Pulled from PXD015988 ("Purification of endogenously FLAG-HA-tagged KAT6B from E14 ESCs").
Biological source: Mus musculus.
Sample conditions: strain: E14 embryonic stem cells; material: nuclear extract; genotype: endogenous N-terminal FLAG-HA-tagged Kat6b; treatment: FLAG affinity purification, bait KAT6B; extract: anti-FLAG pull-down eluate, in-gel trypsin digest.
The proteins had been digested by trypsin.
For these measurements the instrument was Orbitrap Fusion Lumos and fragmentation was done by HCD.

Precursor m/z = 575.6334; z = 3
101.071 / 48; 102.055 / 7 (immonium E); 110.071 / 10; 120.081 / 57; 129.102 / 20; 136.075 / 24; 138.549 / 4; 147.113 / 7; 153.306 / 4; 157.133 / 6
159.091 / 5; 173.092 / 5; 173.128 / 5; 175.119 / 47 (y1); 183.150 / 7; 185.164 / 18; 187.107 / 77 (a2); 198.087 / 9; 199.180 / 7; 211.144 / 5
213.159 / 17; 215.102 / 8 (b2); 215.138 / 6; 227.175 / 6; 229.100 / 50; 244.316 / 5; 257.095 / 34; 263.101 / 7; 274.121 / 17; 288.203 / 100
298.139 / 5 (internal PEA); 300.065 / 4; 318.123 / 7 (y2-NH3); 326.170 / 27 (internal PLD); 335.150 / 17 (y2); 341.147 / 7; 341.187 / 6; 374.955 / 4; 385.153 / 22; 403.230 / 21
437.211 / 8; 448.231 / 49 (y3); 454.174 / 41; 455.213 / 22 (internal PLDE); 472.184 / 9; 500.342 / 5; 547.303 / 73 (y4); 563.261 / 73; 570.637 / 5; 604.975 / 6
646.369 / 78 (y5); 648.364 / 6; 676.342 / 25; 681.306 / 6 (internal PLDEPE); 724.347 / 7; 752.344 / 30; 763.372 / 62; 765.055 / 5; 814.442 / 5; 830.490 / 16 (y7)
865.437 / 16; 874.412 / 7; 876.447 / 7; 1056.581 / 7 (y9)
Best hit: DVPLDEPEAIVVLC[Carbamidomethyl]R [0.99]
Modifications: carbamidomethylation on C14
Molecular formula: C75H125N19O25S
Theoretical neutral mass: 1723.8815 Da
Explained intensity: 34%
Order not shown by the fragments: D1-V2, P3-E6, P7-E8, A9-I10